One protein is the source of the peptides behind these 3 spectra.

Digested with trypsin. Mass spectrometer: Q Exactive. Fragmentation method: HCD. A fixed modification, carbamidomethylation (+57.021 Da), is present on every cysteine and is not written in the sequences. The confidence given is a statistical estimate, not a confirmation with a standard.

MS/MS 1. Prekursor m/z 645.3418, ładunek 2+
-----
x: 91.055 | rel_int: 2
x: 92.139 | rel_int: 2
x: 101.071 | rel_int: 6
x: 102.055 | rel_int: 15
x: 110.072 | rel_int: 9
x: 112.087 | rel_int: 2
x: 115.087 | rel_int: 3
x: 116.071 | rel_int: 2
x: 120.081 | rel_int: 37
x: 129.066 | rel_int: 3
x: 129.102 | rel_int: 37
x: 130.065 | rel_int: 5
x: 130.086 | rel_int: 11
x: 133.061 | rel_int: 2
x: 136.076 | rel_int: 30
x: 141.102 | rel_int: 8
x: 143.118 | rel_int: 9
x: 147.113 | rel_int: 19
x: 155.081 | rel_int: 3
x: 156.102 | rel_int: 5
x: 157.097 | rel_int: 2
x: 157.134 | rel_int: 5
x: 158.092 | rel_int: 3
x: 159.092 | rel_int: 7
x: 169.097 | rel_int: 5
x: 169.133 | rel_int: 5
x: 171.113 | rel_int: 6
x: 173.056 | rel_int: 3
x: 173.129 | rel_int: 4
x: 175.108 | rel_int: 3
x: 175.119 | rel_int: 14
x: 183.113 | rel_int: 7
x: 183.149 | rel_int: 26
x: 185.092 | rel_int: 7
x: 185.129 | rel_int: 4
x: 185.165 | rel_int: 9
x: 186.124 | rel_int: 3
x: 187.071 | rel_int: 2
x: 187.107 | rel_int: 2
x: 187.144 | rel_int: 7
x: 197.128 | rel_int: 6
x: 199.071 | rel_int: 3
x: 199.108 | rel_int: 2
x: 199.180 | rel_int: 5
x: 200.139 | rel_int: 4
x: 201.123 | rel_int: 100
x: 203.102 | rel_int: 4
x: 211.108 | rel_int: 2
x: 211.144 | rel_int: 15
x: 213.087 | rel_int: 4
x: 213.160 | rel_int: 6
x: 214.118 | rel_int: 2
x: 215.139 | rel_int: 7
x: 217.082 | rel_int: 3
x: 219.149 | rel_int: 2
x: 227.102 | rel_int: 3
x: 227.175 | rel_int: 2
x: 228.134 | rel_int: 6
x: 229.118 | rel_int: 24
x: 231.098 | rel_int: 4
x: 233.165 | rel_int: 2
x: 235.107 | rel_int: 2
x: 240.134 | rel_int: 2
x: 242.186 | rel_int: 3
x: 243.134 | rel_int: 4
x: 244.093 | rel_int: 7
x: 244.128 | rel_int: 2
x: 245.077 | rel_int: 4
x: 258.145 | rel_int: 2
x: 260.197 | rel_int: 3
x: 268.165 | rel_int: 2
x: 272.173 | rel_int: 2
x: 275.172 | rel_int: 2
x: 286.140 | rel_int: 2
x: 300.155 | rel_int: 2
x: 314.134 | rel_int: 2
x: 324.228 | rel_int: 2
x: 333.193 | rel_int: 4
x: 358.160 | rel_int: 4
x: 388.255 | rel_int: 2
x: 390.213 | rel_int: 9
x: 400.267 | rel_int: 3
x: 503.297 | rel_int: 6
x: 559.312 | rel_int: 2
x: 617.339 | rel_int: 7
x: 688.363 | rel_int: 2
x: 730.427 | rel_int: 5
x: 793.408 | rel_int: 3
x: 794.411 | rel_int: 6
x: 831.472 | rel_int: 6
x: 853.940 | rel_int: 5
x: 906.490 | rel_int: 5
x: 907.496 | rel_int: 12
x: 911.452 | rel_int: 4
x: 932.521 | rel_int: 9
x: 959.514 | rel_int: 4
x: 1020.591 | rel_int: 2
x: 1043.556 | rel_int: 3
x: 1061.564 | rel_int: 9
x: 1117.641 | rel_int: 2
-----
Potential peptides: {"DIETTLNIGWK": "firm"}
Matched peaks: 147.113 y(1) +K, 333.193 y(2) +W, 390.213 y(3) +G, 503.297 y(4) +I, 617.339 y(5) +N, 730.427 y(6) +L, 831.472 y(7) +T, 932.521 y(8) +T, 1061.564 y(9) +E, 229.118 b(2) +DI, 358.160 b(3) +E, 129.102 y(1)-H2O, 130.086 y(1)-NH3, 1043.556 y(9)-H2O, 211.108 b(2)-H2O, 201.123 a(2), 102.055 imm. E, 159.092 imm. W

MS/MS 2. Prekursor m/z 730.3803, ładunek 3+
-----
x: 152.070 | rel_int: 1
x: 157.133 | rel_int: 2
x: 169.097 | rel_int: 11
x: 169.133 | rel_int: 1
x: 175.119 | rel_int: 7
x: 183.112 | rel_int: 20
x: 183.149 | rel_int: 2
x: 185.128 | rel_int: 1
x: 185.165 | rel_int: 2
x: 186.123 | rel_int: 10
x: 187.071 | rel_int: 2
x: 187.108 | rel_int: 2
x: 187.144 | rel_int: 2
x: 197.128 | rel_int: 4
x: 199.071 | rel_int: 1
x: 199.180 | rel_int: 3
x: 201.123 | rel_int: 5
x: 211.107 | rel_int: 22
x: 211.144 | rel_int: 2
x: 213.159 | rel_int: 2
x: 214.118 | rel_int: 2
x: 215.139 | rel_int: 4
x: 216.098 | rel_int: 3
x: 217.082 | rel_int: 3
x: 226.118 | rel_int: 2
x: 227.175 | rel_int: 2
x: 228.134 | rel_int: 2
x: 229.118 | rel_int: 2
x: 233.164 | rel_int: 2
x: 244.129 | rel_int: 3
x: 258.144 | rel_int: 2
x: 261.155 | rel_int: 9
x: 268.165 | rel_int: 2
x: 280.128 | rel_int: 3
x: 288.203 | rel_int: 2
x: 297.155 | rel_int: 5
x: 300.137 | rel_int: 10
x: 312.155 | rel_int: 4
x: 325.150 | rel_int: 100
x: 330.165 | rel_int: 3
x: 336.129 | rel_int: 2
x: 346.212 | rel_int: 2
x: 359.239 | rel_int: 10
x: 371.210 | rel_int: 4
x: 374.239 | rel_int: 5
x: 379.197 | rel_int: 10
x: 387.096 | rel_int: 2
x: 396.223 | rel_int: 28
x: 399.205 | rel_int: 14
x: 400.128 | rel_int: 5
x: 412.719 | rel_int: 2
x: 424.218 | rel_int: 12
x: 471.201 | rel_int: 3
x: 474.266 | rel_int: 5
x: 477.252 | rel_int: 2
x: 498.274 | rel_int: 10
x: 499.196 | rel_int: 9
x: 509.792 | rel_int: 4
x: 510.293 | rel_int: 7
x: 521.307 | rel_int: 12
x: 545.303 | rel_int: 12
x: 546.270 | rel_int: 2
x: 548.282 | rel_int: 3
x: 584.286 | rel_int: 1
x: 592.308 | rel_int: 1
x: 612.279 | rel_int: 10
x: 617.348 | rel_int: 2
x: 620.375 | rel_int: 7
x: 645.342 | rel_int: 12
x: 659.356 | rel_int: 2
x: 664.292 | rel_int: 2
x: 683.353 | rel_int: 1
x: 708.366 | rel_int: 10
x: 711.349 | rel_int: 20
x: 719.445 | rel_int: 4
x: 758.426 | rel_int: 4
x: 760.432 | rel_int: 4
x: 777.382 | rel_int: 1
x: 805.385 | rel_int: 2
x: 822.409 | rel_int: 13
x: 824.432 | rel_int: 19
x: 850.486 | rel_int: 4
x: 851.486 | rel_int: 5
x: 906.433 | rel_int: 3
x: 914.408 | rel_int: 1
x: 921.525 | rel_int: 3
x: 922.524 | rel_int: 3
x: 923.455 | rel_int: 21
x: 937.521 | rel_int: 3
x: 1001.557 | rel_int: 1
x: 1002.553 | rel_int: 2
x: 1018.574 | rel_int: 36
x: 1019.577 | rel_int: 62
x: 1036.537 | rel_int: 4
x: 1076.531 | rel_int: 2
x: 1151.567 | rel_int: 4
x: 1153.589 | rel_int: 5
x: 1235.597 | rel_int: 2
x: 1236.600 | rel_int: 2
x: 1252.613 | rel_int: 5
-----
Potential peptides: {"DM[Oxidation]HVLVIITDITNYADALR": "firm"}
Matched peaks: 175.119 y(1) +R, 288.203 y(2) +L, 359.239 y(3) +A, 474.266 y(4) +D, 545.303 y(5) +A, 708.366 y(6) +Y, 822.409 y(7) +N, 923.455 y(8) +T, 1036.537 y(9) +I, 1151.567 y(10) +D, 1252.613 y(11) +T, 683.353 y(12)²⁺ +I, 400.128 b(3) +DM[Oxidation]H, 499.196 b(4) +V, 612.279 b(5) +L, 711.349 b(6) +V, 824.432 b(7) +I, 412.719 b(7)²⁺, 937.521 b(8) +I, 1153.589 b(10) +TD, 805.385 y(7)-NH3, 906.433 y(8)-NH3, 1235.597 y(11)-NH3, 199.071 b(2)-CH4SO, 336.129 b(3)-CH4SO, 548.282 b(5)-CH4SO, 760.432 b(7)-CH4SO, 471.201 a(4), 584.286 a(5), 312.155 int. ITD-H2O, 330.165 int. ITD, 1236.600 y(11)-NH3 iso1

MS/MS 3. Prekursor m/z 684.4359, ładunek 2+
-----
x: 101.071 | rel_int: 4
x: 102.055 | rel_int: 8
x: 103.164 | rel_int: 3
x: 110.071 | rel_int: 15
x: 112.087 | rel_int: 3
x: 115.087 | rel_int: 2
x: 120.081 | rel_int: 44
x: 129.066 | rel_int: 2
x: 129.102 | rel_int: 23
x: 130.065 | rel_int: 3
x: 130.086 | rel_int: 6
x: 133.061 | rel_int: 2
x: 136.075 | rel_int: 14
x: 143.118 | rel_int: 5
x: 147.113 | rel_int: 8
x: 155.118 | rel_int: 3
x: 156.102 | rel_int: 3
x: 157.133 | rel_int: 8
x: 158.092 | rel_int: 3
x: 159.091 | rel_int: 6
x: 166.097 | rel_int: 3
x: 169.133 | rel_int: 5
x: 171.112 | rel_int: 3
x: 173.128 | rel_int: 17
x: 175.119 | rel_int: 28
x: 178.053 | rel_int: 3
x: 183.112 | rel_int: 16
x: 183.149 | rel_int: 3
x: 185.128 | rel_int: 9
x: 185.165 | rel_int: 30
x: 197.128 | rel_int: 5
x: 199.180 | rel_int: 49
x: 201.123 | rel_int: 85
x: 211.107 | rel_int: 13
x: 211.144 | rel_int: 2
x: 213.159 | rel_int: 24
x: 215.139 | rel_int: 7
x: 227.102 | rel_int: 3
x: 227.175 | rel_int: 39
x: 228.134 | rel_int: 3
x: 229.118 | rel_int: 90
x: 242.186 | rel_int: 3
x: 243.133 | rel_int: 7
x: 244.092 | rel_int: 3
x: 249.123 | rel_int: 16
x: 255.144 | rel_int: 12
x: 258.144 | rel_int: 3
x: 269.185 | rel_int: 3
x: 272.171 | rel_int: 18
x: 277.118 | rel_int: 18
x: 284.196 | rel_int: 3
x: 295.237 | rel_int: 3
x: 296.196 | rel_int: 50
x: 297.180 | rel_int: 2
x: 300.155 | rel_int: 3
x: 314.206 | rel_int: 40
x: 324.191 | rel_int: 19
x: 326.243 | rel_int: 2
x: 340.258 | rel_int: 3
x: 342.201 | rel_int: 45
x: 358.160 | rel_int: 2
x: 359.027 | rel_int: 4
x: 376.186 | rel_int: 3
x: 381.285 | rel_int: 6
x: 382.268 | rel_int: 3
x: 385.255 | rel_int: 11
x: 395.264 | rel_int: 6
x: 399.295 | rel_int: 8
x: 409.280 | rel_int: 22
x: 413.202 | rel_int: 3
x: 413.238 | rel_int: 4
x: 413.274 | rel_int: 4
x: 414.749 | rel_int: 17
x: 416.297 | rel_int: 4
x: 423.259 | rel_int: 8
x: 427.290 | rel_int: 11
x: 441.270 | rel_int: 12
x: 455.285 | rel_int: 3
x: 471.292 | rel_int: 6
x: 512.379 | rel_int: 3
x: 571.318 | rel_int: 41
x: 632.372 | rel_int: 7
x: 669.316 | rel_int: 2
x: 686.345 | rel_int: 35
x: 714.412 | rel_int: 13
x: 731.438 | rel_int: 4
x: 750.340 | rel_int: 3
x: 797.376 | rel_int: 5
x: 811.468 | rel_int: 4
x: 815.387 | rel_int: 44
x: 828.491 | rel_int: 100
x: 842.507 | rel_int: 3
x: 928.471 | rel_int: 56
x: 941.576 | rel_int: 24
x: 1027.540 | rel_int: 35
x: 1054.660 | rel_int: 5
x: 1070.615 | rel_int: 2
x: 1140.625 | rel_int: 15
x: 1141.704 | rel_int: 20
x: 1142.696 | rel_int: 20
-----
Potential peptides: {"LLSILPVSELKR": "firm"}
Matched peaks: 175.119 y(1) +R, 416.297 y(3) +LK, 632.372 y(5) +SE, 731.438 y(6) +V, 828.491 y(7) +P, 414.749 y(7)²⁺, 941.576 y(8) +L, 471.292 y(8)²⁺, 1054.660 y(9) +I, 227.175 b(2) +LL, 314.206 b(3) +S, 427.290 b(4) +I, 158.092 y(1)-NH3, 714.412 y(6)-NH3, 811.468 y(7)-NH3, 296.196 b(3)-H2O, 409.280 b(4)-H2O, 199.180 a(2), 399.295 a(4), 413.202 int. PVSE, 102.055 imm. E, 112.087 imm. R-NH3

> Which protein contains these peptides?
V-type ATP synthase beta chain (atpB, L7VP93, Thermoclostridium stercorarium).

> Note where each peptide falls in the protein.
DMHVLVIITDITNYADALR (240-258), DIETTLNIGWK (422-432), LLSILPVSELKR (433-444).

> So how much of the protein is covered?
42/459 residues (9%).